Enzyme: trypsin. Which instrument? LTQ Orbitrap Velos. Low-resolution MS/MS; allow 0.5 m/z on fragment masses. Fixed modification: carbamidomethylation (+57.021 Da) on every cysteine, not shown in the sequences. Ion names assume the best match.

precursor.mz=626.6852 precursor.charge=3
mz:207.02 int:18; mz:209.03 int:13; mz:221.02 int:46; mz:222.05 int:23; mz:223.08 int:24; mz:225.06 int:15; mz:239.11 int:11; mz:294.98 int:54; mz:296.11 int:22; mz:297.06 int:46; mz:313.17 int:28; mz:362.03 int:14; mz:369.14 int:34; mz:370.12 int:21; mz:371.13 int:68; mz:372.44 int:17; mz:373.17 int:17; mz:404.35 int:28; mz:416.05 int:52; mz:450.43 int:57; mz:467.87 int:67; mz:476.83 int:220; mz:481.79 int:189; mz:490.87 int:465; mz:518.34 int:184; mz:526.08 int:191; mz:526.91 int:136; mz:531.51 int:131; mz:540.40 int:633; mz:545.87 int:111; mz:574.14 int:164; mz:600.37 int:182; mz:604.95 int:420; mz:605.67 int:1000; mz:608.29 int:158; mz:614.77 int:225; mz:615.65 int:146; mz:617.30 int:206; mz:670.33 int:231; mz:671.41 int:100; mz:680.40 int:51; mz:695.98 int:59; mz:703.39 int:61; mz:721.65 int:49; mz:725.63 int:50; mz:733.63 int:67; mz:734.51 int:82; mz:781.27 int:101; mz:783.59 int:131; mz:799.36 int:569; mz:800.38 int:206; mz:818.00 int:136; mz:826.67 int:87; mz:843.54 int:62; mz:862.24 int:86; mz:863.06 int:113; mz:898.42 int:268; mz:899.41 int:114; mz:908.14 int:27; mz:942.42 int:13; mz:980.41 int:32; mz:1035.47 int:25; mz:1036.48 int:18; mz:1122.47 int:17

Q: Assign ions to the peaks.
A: 313.17 (y3), 481.79 (b9-H2O^2), 490.87 (b9^2), 518.34 (y11^2), 526.08 (y6), 531.51 (b10-H2O^2), 540.40 (b10^2), 604.95 (b11^2), 670.33 (y8), 671.41 (y8+i), 783.59 (b16^2), 799.36 (y9), 800.38 (y9+i), 818.00 (b17-H2O^2), 843.54 (b8), 862.24 (b18^2), 898.42 (y10), 899.41 (y10+i), 980.41 (b9), 1035.47 (y11), 1036.48 (y11+i), 1122.47 (y12)

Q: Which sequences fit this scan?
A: R[Label:13C(6)15N(4)]IK[Label:13C(6)15N(2)]PAATSHVEGSGGVSAK[Label:13C(6)15N(2)]
ID confidence: near certain, 99%

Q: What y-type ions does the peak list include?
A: y3, y6, y8, y9, y10, y11 and y12.

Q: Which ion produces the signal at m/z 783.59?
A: The peak at m/z 783.59 comes from b16^2, that is, the first 16 residues (RIKPAATSHVEGSGGV), charge 2+.

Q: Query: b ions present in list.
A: b8, b9, b10, b11, b16 and b18.

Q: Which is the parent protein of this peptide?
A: Zinc finger protein 512 (ZNF512, Q96ME7), residues 82 to 100.